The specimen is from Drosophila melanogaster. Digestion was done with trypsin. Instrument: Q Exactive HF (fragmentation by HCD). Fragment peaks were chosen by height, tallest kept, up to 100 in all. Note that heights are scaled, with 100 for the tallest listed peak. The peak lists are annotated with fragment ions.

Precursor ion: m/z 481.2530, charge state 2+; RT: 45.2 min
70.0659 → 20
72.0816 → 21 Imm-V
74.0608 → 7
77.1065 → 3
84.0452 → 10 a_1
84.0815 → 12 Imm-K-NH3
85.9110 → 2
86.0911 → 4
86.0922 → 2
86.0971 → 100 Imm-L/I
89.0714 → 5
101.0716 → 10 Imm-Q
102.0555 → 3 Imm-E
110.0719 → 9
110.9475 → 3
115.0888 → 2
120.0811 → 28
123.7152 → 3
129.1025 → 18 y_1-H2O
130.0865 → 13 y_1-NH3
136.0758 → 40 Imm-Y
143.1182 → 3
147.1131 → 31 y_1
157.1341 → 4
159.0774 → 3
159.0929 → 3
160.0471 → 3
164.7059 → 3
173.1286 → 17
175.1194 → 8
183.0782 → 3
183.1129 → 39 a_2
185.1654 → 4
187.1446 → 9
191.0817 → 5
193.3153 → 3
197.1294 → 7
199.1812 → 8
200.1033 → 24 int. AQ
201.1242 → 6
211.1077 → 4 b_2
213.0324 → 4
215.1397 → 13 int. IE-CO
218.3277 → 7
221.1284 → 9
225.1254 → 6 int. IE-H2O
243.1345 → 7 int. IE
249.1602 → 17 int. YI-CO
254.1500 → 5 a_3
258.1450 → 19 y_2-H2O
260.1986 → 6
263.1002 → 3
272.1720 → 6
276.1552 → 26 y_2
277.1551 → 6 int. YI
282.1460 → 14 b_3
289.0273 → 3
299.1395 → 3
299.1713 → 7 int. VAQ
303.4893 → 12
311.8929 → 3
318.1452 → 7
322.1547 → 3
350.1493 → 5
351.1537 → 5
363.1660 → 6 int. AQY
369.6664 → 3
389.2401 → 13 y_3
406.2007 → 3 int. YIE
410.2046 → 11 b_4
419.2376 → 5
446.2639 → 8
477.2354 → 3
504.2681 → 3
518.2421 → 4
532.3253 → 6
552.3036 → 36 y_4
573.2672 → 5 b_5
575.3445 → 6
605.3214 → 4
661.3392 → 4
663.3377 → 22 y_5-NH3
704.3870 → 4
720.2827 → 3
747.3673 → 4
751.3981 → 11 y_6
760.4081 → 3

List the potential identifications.
[Gln->pyro-Glu]-QVAQYIEK
P(correct): 0.99
Runners-up: -

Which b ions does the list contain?
b2, b3, b4 and b5.

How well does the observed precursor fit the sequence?
Theoretical m/z 481.2531; mass error -0.2 ppm.

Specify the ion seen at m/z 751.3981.
m/z 751.3981 is due to y_6, that is, the last 6 residues (AQYIEK), charge 1+.